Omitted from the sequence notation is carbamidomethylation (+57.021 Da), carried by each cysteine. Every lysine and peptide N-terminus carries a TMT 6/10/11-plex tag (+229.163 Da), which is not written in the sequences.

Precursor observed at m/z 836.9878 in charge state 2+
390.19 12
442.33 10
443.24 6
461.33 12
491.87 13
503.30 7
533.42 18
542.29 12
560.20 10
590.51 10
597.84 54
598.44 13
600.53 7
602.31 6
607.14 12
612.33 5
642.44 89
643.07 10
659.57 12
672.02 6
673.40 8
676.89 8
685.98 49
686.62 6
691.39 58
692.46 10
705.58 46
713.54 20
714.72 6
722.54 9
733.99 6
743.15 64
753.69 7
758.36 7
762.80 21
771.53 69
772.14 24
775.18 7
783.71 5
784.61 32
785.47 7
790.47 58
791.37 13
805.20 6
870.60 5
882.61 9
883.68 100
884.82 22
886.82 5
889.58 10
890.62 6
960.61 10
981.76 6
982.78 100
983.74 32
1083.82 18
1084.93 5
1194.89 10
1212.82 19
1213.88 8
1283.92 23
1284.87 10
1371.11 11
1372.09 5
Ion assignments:
883.68	b7
982.78	b8
691.39	y8
790.47	y9
983.74	b8 isotope
784.61	b6
1283.92	b11
884.82	b7 isotope
713.54	b5
1212.82	b10
1083.82	b9
791.37	y9 isotope
461.33	y6
390.19	y5
442.33	b2
960.61	y11
590.51	y7
692.46	y8 isotope
1194.89	b10-H2O
1284.87	b11 isotope
889.58	y10
673.40	y8-H2O
1213.88	b10 isotope
785.47	b6 isotope
600.53	b4
890.62	y10 isotope
714.72	b5 isotope
1084.93	b9 isotope
Plausible peptides:
1) VLSALAVVTEASGGGL (prob. 99%)
PTMs: only the fixed ones
Bonds covered: 9 of 15
Organism: Pelagomonas calceolata
Observed mass: 1671.961 Da
Residues whose order the peaks leave open: V1-L2, S3-A4, S12-L16

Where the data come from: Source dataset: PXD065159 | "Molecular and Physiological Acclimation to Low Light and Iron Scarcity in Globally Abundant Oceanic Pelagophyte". The sample was taken from Pelagomonas calceolata. Recorded for this sample: strain: CCMP1756; material: cells; medium: Aquil synthetic seawater; mixed conditions: iron replete, deplete and resupply at high and low light, day and night, plus pooled reference; fraction: 10. Proteolysis was carried out with trypsin. Precursors were fragmented using CID; instrument: LTQ Orbitrap Velos. Fragment m/z values are accurate only to about 0.5.